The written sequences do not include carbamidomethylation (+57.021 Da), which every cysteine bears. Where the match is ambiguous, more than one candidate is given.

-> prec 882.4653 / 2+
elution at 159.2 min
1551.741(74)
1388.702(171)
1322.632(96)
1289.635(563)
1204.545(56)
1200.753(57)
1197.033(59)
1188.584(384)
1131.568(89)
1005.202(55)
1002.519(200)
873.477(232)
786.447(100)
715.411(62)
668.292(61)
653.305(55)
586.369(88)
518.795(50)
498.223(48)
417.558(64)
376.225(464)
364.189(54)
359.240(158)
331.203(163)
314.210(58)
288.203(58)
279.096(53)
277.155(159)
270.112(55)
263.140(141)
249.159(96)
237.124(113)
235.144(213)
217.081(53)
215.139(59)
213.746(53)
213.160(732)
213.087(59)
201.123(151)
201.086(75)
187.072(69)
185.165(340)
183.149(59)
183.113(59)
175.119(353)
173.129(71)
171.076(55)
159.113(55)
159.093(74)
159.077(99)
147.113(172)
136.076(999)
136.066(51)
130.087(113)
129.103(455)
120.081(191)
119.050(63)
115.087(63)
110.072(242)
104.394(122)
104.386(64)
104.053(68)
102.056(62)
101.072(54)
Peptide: VLYVTGEESAEQVALR (very high)
Mods: none | Explained intensity: 67% | Bonds covered: 13 of 15 | Order taken from the database: V1-L2, Q12-V13
Fragment matches: [(175.119, "y1"), (288.203, "y2"), (359.240, "y3"), (586.369, "y5"), (715.411, "y6"), (786.447, "y7"), (873.477, "y8"), (1002.519, "y9"), (1131.568, "y10"), (1188.584, "y11"), (1289.635, "y12"), (1388.702, "y13"), (213.160, "b2"), (376.225, "b3"), (185.165, "a2"), (159.077, "internal-TG"), (173.129, "internal-VT-28"), (183.113, "internal-VT-18"), (187.072, "internal-GE"), (201.086, "internal-AE"), (201.123, "internal-VT"), (217.081, "internal-ES"), (235.144, "internal-YV-28"), (249.159, "internal-LY-28"), (263.140, "internal-YV"), (277.155, "internal-LY"), (364.189, "internal-YVT"), (101.072, "Imm-Q"), (102.056, "Imm-E"), (136.076, "Imm-Y")]

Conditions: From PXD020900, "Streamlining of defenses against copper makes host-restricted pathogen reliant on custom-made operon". The sample was obtained from Bordetella bronchiseptica. Digested with trypsin. Data were collected on Q Exactive.